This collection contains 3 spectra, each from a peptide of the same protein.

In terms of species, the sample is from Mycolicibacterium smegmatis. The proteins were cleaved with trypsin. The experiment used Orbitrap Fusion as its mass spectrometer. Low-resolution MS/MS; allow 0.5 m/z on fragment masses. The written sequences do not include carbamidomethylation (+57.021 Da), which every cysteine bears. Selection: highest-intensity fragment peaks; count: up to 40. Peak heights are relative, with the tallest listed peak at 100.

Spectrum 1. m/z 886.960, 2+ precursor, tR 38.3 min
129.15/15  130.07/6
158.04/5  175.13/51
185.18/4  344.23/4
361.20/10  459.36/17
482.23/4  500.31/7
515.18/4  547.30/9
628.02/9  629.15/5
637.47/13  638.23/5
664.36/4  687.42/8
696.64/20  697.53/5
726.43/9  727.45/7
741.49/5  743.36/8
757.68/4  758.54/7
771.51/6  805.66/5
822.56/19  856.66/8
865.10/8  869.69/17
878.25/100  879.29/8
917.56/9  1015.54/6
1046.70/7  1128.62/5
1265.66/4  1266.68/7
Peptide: ELKEQLDTLRGEADR (99%)
Labelled peaks:
* 158.04 = y1-NH3+
* 175.13 = y1+
* 344.23 = y3-NH3+
* 361.20 = y3+
* 459.36 = y8++
* 482.23 = b4-H2O+
* 500.31 = b4+
* 547.30 = y5+
* 637.47 = y11++
* 741.49 = b6+
* 822.56 = y14++
* 856.66 = b7+
* 878.25 = p-H2O++
* 917.56 = y8+
* 1015.54 = y9-NH3+
* 1128.62 = y10-NH3+
* 1265.66 = b11-H2O+
* 1266.68 = b11-NH3+

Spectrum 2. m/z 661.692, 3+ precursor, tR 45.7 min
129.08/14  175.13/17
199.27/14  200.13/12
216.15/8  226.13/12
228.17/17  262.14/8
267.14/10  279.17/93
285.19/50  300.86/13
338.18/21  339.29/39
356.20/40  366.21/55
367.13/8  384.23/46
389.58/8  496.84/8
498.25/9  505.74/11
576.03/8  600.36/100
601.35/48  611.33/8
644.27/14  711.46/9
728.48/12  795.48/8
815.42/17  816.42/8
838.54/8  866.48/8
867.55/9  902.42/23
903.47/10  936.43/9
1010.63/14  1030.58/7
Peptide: LLDRLPSASGASSQPQLSR (99%)
Labelled peaks:
* 175.13 = y1+
* 199.27 = a2+
* 262.14 = y2+
* 300.86 = y5++
* 496.84 = b10-H2O++
* 498.25 = b4+
* 505.74 = b10++
* 576.03 = b12-H2O++
* 600.36 = y5+
* 601.35 = y5+ isotope
* 611.33 = b5+
* 711.46 = y6-NH3+
* 728.48 = y6+
* 795.48 = b7+
* 815.42 = y7+
* 816.42 = y7+ isotope
* 838.54 = a8+
* 866.48 = b8+
* 902.42 = y8+
* 903.47 = y8+ isotope
* 1010.63 = b10+
* 1030.58 = y10+

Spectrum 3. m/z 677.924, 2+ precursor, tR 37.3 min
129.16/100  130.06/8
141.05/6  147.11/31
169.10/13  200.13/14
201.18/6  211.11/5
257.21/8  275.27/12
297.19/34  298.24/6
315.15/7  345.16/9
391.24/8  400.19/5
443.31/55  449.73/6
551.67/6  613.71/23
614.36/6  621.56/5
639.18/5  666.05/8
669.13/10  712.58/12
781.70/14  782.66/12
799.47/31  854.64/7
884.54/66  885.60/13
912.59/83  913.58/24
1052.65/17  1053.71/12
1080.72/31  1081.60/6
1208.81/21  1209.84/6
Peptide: RLTLEVSLPAKK (99%)
Labelled peaks:
* 129.16 = a1+ or y1-H2O+
* 147.11 = y1+
* 257.21 = y2-H2O+
* 275.27 = y2+
* 391.24 = b7-H2O++
* 443.31 = y4+
* 669.13 = p-H2O++
* 712.58 = b6+
* 799.47 = b7+
* 854.64 = y8-NH3+
* 912.59 = b8+
* 913.58 = b8+ isotope
* 1052.65 = a10+
* 1080.72 = b10+
* 1081.60 = b10+ isotope
* 1208.81 = b11+
* 1209.84 = b11+ isotope

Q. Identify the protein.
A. Chaperone protein ClpB (clpB, I7G296).

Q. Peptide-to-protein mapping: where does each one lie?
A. LLDRLPSASGASSQPQLSR (67-85), ELKEQLDTLRGEADR (475-489), RLTLEVSLPAKK (780-791).

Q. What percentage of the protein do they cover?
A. They account for 46 of the protein's 848 residues (5%).